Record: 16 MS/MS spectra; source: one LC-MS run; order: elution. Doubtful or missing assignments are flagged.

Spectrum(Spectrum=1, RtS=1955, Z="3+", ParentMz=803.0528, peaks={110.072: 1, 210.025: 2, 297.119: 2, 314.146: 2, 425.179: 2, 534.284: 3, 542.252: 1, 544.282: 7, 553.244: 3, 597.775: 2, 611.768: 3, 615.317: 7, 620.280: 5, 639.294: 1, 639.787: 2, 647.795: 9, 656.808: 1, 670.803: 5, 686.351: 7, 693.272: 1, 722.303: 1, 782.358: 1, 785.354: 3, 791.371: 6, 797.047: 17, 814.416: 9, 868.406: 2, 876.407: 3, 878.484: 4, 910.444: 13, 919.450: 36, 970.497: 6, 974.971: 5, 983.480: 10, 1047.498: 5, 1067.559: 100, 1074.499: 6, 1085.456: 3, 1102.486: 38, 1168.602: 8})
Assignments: 544.282 -> y5, 615.317 -> y6, 686.351 -> y7, 814.416 -> y8, 970.497 -> y10, 1067.559 -> y11, 534.284 -> y11++, 1168.602 -> y12, 919.450 -> y19++, 983.480 -> y20++, 1047.498 -> y21++, 314.146 -> b3, 1102.486 -> b11, 620.280 -> b12++, 670.803 -> b13++, 910.444 -> y19-H2O++, 974.971 -> y20-NH3++, 297.119 -> b3-NH3, 425.179 -> b4-NH3, 553.244 -> b5-NH3, 791.371 -> b8-H2O, 1085.456 -> b11-NH3, 611.768 -> b12-NH3++, 1074.499 -> a11, 797.047 -> prec-H2O+++, 110.072 -> imm. H
Ranked matches:
#1 QGQQQPAAAAEHTPGVQAAPTGNR + a sodium ion in place of a proton (+21.982 Da) (site open), probability 0.40
#2 something else, probability 0.60

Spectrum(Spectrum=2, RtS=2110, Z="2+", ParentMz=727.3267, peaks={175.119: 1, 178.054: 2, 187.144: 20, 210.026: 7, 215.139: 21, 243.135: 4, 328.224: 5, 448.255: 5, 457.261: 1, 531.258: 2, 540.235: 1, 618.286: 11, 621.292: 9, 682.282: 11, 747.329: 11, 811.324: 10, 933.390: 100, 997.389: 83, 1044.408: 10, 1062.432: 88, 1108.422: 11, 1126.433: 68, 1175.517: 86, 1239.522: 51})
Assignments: 682.282 -> y6, 811.324 -> y7, 997.389 -> y9, 1126.433 -> y10, 1239.522 -> y11, 215.139 -> b2, 328.224 -> b3, 457.261 -> b4, 618.286 -> y6-CH4SO, 747.329 -> y7-CH4SO, 933.390 -> y9-CH4SO, 1062.432 -> y10-CH4SO, 1108.422 -> y10-H2O, 1175.517 -> y11-CH4SO, 187.144 -> a2, 243.135 -> int. LE
Ranked matches:
#1 TLLEGEESRM(ox)SGE, probability 0.90

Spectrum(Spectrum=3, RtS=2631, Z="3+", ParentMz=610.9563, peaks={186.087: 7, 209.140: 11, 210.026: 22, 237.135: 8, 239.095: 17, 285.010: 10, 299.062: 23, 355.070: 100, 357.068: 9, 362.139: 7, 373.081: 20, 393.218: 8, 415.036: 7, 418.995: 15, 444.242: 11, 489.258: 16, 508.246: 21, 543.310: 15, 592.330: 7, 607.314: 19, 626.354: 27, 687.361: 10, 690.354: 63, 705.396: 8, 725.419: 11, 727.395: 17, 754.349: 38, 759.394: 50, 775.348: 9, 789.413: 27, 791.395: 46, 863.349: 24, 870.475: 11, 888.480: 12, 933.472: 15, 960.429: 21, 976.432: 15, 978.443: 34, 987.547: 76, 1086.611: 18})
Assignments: 754.349 -> y6, 186.087 -> b2, 489.258 -> b4, 687.361 -> b6, 978.443 -> b9, 960.429 -> b9-H2O
Ranked matches:
#1 GQFRPTM(ox)GSVM(diox)VDMVK, probability 0.20
#2 GQFRPTM(ox)GSVMVDM(diox)VK, probability 0.15
#3 something else, probability 0.65

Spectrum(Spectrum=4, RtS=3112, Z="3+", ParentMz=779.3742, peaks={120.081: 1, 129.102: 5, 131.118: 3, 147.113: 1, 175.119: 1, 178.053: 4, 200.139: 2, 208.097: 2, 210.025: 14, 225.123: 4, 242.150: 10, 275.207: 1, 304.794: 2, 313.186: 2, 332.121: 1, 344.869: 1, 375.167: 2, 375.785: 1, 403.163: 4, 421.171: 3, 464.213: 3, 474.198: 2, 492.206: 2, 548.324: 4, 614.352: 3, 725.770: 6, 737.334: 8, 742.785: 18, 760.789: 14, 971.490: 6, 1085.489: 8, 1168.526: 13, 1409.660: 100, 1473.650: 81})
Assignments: 147.113 -> y1, 275.207 -> y2, 548.324 -> y4, 1085.489 -> y9, 1473.650 -> y12, 737.334 -> y12++, 242.150 -> b2, 313.186 -> b3, 129.102 -> y1-H2O, 1409.660 -> y12-CH4SO, 225.123 -> b2-NH3, 421.171 -> int. ADSF, 120.081 -> imm. F
Ranked matches:
#1 LQADSFAKPQYSSTM(ox)DC(cam)LKK as its M+2 isotope, probability 0.90

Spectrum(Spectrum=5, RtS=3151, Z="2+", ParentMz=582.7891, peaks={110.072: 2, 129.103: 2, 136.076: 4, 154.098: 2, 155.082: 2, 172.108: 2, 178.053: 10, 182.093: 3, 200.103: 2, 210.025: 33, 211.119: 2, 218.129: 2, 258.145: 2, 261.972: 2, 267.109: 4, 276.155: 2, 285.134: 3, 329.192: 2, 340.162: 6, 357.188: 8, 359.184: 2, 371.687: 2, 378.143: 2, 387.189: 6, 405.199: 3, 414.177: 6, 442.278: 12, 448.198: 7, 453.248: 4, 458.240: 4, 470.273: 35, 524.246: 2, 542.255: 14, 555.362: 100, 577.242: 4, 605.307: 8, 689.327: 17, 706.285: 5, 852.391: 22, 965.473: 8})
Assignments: 276.155 -> y2, 405.199 -> y3, 542.255 -> y4, 689.327 -> y5, 852.391 -> y6, 965.473 -> y7, 200.103 -> b2, 129.103 -> y1-H2O, 258.145 -> y2-H2O, 387.189 -> y3-H2O, 524.246 -> y4-H2O, 182.093 -> b2-H2O, 458.240 -> b4-H2O, 605.307 -> b5-H2O, 371.687 -> b6-H2O++, 172.108 -> a2, 414.177 -> int. FHE, 448.198 -> int. YFH, 577.242 -> int. YFHE, 110.072 -> imm. H, 136.076 -> imm. Y
Ranked matches:
#1 QAIYFHEEK, probability 0.99

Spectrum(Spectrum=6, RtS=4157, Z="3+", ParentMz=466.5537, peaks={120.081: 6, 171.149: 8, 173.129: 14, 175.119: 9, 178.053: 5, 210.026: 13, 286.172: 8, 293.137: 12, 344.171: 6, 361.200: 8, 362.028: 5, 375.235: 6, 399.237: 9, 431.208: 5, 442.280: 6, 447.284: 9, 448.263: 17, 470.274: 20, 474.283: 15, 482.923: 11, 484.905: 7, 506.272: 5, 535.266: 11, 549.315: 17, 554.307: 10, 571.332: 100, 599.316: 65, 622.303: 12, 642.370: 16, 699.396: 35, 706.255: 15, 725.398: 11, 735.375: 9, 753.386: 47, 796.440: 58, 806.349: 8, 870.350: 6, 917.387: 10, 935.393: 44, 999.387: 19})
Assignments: 431.208 -> y3, 870.350 -> y6, 999.387 -> y7, 286.172 -> b3, 806.349 -> y6-CH4SO, 935.393 -> y7-CH4SO, 171.149 -> a2, 120.081 -> imm. F
Ranked matches:
#1 VVSIEM(diox)FEHM(ox)K, probability 0.30
#2 something else, probability 0.70

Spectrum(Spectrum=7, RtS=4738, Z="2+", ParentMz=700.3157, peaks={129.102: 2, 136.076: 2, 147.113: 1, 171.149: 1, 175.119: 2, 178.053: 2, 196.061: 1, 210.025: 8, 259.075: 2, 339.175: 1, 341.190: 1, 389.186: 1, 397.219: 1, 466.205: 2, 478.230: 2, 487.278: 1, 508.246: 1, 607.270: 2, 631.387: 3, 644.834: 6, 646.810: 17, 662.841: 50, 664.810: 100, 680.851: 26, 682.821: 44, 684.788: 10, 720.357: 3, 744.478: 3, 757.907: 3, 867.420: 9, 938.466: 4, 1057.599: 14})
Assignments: 147.113 -> y1, 478.230 -> y4, 607.270 -> y5, 720.357 -> y6, 867.420 -> y7, 938.466 -> y8, 129.102 -> y1-H2O, 389.186 -> y3-H2O, 259.075 -> b2-H2O
Ranked matches:
#1 EM(ox)SPAFIEAEMK as its M+1 isotope, probability 0.90

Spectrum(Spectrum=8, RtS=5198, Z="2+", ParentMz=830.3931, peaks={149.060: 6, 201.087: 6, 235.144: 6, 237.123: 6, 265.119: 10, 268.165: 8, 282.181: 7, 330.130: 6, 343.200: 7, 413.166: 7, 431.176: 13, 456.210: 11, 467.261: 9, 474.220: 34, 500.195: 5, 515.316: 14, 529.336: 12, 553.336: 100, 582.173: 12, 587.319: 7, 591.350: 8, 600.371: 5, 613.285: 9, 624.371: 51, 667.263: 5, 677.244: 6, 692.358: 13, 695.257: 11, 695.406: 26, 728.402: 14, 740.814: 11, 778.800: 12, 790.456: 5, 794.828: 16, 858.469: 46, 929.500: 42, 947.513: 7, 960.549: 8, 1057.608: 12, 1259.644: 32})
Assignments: no ion series assigned
Ranked matches: unidentified

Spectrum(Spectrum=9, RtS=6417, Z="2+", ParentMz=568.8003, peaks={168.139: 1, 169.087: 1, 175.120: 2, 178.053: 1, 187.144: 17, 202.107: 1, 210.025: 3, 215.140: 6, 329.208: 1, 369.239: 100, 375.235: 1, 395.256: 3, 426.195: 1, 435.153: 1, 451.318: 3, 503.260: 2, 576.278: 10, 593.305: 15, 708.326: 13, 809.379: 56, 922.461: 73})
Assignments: 175.120 -> y1, 375.235 -> y3, 593.305 -> y4, 708.326 -> y5, 809.379 -> y6, 922.461 -> y7, 215.140 -> b2, 576.278 -> y4-NH3, 187.144 -> a2, 435.153 -> int. TDW(diox)
Ranked matches:
#1 TLLTDW(diox)ISR, probability 0.90

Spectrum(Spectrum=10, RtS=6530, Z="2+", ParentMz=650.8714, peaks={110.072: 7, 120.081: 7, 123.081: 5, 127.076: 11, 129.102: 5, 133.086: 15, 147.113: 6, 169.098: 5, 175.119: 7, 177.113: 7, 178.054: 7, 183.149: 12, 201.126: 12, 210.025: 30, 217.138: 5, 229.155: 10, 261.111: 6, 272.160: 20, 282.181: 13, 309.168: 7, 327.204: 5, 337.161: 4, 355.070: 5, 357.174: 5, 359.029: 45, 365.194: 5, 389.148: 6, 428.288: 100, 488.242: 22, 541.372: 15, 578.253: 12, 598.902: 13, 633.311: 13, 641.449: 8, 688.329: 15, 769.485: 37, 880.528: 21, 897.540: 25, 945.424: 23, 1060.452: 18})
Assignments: 147.113 -> y1, 428.288 -> y4, 541.372 -> y5, 769.485 -> y7, 897.540 -> y8, 272.160 -> b3, 129.102 -> y1-H2O, 282.181 -> int. LPA, 357.174 -> int. QEV, 389.148 -> int. MQE
Ranked matches:
#1 SAIMQEVLPAIK as its M+1 isotope, probability 0.99

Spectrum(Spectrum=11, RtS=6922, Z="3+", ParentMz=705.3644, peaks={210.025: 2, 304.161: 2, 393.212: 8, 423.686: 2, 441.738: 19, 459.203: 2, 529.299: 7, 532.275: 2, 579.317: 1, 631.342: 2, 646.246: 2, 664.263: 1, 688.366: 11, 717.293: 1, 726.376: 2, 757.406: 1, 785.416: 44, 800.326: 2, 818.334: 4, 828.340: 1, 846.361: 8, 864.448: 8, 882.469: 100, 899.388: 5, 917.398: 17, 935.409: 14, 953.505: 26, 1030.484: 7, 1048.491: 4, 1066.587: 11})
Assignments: 304.161 -> y2, 532.275 -> y4, 631.342 -> y5, 688.366 -> y6, 785.416 -> y7, 393.212 -> y7++, 882.469 -> y8, 441.738 -> y8++, 953.505 -> y9, 1066.587 -> y10, 864.448 -> y16++, 935.409 -> b9, 1048.491 -> b10, 846.361 -> b8-H2O, 917.398 -> b9-H2O, 1030.484 -> b10-H2O, 579.317 -> int. PPGVVE
Ranked matches:
#1 VTADW(diox)TGTAILAPPGVVEER, probability 0.75
#2 something else, probability 0.25

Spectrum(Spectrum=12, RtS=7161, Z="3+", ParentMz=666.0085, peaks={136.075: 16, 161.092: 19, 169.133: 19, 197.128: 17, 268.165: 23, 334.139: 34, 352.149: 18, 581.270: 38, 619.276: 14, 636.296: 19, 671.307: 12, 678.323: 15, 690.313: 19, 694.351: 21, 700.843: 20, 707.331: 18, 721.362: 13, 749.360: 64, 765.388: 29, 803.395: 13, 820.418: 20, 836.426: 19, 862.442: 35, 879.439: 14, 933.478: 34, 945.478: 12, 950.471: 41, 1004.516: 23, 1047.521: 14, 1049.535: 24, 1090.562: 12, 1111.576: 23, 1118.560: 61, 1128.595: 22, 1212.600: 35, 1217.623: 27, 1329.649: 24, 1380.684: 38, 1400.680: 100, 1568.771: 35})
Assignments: 581.270 -> y5, 1217.623 -> y12-H2O, 803.395 -> y15-NH3++
Ranked matches:
#1 AAAASRAC(cam)RTGAVAVSATM(ox)R as its M+2 isotope, probability 0.60
#2 something else, probability 0.40

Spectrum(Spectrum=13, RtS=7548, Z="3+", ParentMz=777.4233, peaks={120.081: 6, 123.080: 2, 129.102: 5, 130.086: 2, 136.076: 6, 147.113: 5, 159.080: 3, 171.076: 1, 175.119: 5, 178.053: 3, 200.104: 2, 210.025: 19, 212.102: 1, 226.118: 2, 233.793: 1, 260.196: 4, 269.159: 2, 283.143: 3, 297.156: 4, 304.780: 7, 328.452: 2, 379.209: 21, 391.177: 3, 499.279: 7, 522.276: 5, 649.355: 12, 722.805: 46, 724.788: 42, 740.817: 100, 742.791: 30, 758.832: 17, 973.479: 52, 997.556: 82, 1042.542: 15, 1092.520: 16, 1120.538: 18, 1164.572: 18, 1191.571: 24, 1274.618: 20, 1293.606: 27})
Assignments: 147.113 -> y1, 260.196 -> y2, 997.556 -> y9, 499.279 -> y9++, 226.118 -> b3, 297.156 -> b4, 129.102 -> y1-H2O, 130.086 -> y1-NH3, 269.159 -> a4
Ranked matches:
#1 GPAAPQAVAQAQELPPDVESLIK as its M+1 isotope, probability 0.90

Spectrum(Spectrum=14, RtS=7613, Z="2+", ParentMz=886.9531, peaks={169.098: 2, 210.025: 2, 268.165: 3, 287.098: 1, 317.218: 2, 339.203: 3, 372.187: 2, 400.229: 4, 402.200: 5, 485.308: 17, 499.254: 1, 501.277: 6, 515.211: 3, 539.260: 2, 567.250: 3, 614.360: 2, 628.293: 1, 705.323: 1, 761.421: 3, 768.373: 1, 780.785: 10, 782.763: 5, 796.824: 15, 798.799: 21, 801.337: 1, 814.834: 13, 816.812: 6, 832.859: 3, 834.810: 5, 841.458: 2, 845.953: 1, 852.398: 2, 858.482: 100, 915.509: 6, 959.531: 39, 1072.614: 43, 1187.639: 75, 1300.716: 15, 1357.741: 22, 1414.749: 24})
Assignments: 400.229 -> y4, 501.277 -> y5, 614.360 -> y6, 761.421 -> y7, 858.482 -> y8, 959.531 -> y9, 1072.614 -> y10, 1187.639 -> y11, 1300.716 -> y12, 1357.741 -> y13, 1414.749 -> y14, 841.458 -> y8-NH3, 567.250 -> b8-H2O, 169.098 -> int. PA, 287.098 -> int. N(deam)GGG
Ranked matches:
#1 GGAN(deam)GGGLDLTPFLTGPAR as its M+1 isotope, probability 0.90

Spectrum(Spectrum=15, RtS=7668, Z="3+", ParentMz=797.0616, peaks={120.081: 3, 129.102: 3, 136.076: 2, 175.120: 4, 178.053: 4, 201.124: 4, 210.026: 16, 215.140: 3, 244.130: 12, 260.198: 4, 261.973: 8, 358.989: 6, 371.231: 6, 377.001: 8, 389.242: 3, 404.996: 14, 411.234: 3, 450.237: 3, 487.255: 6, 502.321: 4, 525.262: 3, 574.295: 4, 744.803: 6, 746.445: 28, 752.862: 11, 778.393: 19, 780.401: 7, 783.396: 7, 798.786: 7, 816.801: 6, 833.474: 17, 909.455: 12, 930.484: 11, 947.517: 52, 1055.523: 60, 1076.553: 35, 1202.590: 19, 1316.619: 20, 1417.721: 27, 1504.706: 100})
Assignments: 175.120 -> y1, 1055.523 -> y8, 1202.590 -> y9, 1316.619 -> y10, 1504.706 -> y12, 752.862 -> y12++, 909.455 -> y15++, 244.130 -> b3, 201.124 -> int. TV, 215.140 -> int. LT, 371.231 -> int. ELK, 120.081 -> imm. F
Ranked matches:
#1 SGVVDNLTVSTNFFM(diox)EELKAR, probability 0.35
#2 something else, probability 0.65

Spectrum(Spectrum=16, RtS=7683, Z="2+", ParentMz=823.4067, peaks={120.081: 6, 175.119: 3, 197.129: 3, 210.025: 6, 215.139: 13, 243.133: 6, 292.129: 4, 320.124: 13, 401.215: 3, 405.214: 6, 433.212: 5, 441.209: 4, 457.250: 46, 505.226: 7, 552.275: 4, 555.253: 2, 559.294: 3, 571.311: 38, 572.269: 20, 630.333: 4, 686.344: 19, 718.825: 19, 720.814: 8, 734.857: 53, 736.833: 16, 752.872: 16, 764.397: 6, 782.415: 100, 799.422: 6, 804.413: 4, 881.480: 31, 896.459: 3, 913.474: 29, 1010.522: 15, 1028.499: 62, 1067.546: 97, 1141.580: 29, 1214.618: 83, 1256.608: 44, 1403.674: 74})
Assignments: 175.119 -> y1, 401.215 -> y3, 571.311 -> y5, 686.344 -> y6, 799.422 -> y7, 913.474 -> y8, 1028.499 -> y9, 1141.580 -> y10, 1256.608 -> y11, 1403.674 -> y12, 243.133 -> b2, 505.226 -> b4, 441.209 -> y4-NH3, 215.139 -> a2, 120.081 -> imm. F
Ranked matches:
#1 (ac)-SIFDIDNIDIGPER, probability 0.75
#2 something else, probability 0.25

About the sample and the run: The sample derives from Chlamydomonas reinhardtii. Sample conditions: material: isolated lipid droplets; treatment: nitrogen starvation; genotype: abhd1-2 knockout. The digesting enzyme was trypsin. Acquisition instrument: Q Exactive HF.